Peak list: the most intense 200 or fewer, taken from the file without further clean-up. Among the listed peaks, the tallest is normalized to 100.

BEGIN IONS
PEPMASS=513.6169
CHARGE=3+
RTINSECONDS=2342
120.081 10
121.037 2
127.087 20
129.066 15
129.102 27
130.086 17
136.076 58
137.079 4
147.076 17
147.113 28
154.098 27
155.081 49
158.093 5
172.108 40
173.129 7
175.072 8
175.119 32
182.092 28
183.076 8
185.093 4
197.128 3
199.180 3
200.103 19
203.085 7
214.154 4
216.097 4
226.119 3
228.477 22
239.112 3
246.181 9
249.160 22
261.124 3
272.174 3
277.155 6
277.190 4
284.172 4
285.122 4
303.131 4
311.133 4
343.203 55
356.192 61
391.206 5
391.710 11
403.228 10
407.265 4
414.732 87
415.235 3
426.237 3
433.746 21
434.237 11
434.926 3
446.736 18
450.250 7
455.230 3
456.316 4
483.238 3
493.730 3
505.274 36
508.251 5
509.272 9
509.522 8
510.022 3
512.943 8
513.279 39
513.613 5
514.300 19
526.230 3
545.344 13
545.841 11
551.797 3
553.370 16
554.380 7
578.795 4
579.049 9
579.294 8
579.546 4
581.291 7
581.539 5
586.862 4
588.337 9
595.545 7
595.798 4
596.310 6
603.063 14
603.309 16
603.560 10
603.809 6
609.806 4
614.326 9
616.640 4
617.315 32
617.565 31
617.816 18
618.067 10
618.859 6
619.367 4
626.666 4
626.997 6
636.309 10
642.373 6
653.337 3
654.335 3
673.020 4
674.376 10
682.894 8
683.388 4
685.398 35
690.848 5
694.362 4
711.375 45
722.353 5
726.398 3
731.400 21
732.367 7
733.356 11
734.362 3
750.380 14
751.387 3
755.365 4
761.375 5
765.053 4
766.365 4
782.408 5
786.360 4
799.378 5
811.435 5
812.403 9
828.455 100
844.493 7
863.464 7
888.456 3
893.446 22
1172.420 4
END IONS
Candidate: SSQM(ox)PRPSVPPLVK (fairly high, 90%)
Chemical formula: C67H115N19O20S
Precursor mass error: +0.1 ppm
Explained intensity: 12%
Cleavages seen: 8 of 13
Source protein: Nucleoporin NDC1 (NDC1, Q9BTX1)
Protein positions: 417-430
Taxon: Homo sapiens
Residues whose order the peaks leave open: P5-V9, P11-L12
Ion assignments:
y1: 147.113
y2: 246.181
y4: 456.316
y5: 553.370
y5++: 277.190
y10++: 545.344
y11++: 618.859
y12++: 682.894
y13++: 726.398
b2: 175.072
b3: 303.131
b9++: 493.730
y1-H2O: 129.102
y1-NH3: 130.086
y11-CH4SO++: 586.862
y12-NH3++: 674.376
b3-H2O: 285.122
a2: 147.076
p+++: 513.613
y10++ isotope: 545.841

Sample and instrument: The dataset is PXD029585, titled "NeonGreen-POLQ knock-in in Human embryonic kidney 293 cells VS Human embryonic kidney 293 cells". Sample from Homo sapiens. Sample conditions: strain: HEK-293T; material: nuclear extract; extract: mNeonGreen-Trap immunoprecipitation. Protein digestion was performed with trypsin. The mass spectrometer used was Orbitrap Exploris 480, with HCD as the fragmentation method.